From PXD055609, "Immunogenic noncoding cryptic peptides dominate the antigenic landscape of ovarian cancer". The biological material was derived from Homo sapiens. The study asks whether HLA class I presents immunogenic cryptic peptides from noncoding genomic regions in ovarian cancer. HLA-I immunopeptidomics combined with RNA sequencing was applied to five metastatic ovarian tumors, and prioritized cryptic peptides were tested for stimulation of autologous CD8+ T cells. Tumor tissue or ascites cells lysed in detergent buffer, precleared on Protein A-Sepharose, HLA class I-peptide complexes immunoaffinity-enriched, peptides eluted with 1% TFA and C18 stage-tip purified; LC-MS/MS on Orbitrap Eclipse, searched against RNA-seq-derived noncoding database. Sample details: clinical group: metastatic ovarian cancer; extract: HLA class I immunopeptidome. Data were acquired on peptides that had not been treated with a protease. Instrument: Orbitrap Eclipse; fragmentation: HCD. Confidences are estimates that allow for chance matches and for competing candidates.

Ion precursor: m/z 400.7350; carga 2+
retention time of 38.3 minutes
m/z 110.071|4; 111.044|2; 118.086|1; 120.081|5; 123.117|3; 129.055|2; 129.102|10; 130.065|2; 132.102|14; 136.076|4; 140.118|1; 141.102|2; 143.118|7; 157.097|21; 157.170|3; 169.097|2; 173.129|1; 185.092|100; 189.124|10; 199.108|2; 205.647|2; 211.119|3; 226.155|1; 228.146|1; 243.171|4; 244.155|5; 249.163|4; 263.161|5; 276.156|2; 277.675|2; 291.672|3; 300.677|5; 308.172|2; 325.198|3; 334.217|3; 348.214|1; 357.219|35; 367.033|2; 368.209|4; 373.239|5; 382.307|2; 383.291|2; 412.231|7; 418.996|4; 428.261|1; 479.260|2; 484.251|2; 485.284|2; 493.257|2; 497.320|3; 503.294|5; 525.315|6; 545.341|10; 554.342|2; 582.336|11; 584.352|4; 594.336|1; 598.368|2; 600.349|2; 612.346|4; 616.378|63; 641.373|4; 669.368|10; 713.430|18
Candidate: SPARLSGL [99%]
PTMs: none
Formula: C34H61N11O11
Bond coverage: 7 of 7
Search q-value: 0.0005
Source protein: Fas-activated serine/threonine kinase (FASTK, Q14296)
Location: 45-52
Organism: Homo sapiens
Order not fixed by the main ion series: none
Interpreted peaks:
y1	132.10
y2	189.12
y3	276.16
y5	545.34
y6	616.38
y7	713.43
y7^2	357.22
b2	185.09
b4	412.23
b5	525.32
b5^2	263.16
b6	612.35
b7	669.37
y6-H2O	598.37
y7-H2O^2	348.21
b6-H2O	594.34
a2	157.10
a5	497.32
a6	584.35
a7	641.37
int PA-CO	141.10
int PA	169.10
int AR	228.15
int PAR	325.20
int ARLS	428.26
int PARLSG	582.34